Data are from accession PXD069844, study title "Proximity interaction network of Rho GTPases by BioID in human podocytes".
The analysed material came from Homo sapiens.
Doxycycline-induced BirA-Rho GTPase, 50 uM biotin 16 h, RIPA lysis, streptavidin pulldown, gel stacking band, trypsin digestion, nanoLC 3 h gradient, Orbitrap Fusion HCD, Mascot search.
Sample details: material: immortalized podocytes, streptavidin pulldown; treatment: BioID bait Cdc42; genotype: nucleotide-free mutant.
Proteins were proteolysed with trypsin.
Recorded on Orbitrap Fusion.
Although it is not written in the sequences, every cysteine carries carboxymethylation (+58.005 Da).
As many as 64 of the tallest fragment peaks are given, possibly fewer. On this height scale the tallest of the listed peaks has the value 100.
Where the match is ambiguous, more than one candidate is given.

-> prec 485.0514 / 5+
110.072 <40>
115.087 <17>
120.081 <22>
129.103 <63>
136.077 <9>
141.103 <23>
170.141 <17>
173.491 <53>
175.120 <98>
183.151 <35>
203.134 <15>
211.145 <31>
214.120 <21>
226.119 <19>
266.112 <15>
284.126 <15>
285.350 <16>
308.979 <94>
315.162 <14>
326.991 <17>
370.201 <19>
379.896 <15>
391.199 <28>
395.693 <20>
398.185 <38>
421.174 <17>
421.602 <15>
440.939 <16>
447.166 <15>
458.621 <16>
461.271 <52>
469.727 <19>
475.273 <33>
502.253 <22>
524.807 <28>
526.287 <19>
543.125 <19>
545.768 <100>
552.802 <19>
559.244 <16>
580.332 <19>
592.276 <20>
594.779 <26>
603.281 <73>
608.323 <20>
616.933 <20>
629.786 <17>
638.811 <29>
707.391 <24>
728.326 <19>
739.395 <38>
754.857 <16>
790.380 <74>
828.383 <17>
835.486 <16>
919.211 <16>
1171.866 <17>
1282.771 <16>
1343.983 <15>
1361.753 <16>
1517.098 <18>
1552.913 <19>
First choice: VNKPYHPLVPADSGRPTGGSTDR (99%)
PTMs: none
Chemical formula: C104H165N33O34
Calculated mass: 2420.2197 Da
Share of listed intensity explained: 46%
Bonds covered: 12 of 22
Source protein: Partitioning defective 3 homolog B (PARD3B, Q8TEW8)
Location: 1003-1025
Taxon: Homo sapiens
Interpreted peaks:
175.120	y1
391.199	y3
592.276	y6
790.380	y8
395.693	y8 2+
502.253	y10 2+
545.768	y11 2+
603.281	y12 2+
638.811	y13 2+
214.120	b2
739.395	b6
370.201	b6 2+
475.273	b8 2+
524.807	b9 2+
594.779	y12-NH3 2+
629.786	y13-H2O 2+
284.126	int. PAD
398.185	int. PYH
608.323	int. PYHPL
707.391	int. PYHPLV
110.072	Imm-H
136.077	Imm-Y